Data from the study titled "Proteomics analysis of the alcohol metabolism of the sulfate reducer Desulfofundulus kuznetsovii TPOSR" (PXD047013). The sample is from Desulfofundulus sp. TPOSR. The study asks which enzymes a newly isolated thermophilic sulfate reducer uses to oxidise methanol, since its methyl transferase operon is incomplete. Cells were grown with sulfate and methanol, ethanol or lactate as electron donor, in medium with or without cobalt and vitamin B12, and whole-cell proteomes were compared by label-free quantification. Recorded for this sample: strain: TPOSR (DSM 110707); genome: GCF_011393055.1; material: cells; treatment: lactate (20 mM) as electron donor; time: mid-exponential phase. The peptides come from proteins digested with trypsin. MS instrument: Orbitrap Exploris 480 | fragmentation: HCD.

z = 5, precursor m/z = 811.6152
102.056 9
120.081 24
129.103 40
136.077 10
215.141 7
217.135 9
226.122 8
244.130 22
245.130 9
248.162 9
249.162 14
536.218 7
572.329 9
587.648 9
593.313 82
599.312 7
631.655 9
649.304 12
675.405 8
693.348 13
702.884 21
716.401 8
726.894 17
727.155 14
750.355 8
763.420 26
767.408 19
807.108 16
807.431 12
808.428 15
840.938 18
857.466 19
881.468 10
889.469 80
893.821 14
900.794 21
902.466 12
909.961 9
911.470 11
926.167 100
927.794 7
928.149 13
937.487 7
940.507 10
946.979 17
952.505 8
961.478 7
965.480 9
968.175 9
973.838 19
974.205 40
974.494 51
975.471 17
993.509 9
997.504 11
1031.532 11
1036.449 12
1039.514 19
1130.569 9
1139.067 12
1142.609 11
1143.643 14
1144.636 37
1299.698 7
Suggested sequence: FGSPM[Oxidation]ITNDGVTIAREIELTDPFENM[Oxidation]GAQLVKEVATK, probability 0.90
PTMs: oxidation on M5 and oxidation on M26
Elemental formula: C176H285N45O60S2
Monoisotopic mass: 4053.0075 Da
Mass error: +7.9 ppm
Cleavages seen: 16 of 36
Protein match: Chaperonin GroEL (groEL, A0A1M6E6S5)
Residues: 44-80
Precursor neutral mass: 4053.040 Da
Residues whose order the peaks leave open: F1-M5, N8-G10, T12-I13, A14-I17, N25-V31, K32-A35, T36-K37
Interpreted peaks: 102.056 = immonium E; 120.081 = immonium F; 129.103 = y_1-H2O+; 248.162 = y_2+; 536.218 = b_5+; 593.313 = y_16+++; 631.655 = y_17+++; 649.304 = b_6+; 675.405 = y_6+; 702.884 = y_13++; 750.355 = b_7+; 767.408 = y_14++; 840.938 = y_15++; 857.466 = y_16-CH4SO++; 889.469 = y_16++; 902.466 = y_24+++; 909.961 = b_17++; 946.979 = y_17++; 965.480 = b_18-H2O++; 973.838 = y_26+++; 974.494 = b_18++; 997.504 = y_18++; 1036.449 = b_10+; 1139.067 = b_21++